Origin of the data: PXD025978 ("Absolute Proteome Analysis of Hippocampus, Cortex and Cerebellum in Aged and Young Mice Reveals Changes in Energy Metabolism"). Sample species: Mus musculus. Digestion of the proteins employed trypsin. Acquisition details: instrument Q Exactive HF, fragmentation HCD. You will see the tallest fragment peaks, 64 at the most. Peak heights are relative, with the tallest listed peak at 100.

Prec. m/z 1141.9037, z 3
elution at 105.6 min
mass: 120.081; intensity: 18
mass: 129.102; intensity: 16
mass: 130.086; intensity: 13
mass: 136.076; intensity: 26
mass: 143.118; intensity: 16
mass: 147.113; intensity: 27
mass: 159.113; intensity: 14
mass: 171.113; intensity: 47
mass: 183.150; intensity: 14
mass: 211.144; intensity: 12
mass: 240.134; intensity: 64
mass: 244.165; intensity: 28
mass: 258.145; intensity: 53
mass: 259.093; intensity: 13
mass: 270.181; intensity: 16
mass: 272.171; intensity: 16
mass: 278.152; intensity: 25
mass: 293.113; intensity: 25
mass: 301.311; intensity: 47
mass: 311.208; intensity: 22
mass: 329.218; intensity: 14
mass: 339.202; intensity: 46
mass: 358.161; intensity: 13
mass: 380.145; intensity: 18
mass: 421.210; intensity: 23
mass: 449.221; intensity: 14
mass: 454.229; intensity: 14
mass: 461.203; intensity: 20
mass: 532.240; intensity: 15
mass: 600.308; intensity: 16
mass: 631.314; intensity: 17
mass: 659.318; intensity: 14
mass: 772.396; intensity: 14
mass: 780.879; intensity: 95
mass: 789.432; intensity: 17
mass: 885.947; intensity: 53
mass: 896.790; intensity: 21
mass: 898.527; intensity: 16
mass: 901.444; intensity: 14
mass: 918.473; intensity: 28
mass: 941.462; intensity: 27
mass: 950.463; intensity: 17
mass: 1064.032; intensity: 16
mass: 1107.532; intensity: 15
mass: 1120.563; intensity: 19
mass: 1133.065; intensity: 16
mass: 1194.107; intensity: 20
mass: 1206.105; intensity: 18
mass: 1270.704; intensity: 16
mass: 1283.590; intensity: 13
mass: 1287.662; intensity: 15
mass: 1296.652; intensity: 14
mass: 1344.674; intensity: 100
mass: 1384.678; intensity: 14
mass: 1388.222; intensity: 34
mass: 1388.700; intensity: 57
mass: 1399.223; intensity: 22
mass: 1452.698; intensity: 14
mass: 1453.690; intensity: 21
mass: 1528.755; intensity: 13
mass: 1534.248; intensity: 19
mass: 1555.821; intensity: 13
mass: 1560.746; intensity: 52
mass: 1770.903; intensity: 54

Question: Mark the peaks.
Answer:
  120.08 Imm-F
  129.10 y1-H2O
  130.09 y1-NH3
  136.08 Imm-Y
  143.12 a2
  147.11 y1
  171.11 b2
  183.15 internal-PI-CO
  211.14 internal-PI
  240.13 b3-H2O
  258.15 b3
  278.15 y2
  293.11 internal-YE
  339.20 b4-H2O
  380.15 internal-YES
  421.21 internal-ASVY
  449.22 internal-PGFF
  454.23 internal-NLEP
  631.31 b6-H2O
  659.32 y11-H2O++
  780.88 y14++
  885.95 y16++
  941.46 y17-H2O++
  950.46 y17++
  1064.03 y19++
  1107.53 y9
  1120.56 y20++
  1194.11 y21++
  1344.67 y24++
  1452.70 y26++
  1534.25 y27++
  1560.75 y14
  1770.90 y16

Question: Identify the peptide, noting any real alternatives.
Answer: VASVYESPGFFLNLEPIPGALDALREMNDMK (confident, 99%)

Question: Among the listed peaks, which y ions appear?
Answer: y1, y2, y9, y14, y16, y17, y19, y20, y21, y24, y26 and y27.

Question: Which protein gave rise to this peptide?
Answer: 5'(3')-deoxyribonucleotidase, cytosolic type (Nt5c, Q9JM14), residues 63 to 93.

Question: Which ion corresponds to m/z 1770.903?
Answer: Assignment for m/z 1770.903: y16, i.e. the last 16 residues (PIPGALDALREMNDMK), charge 1+.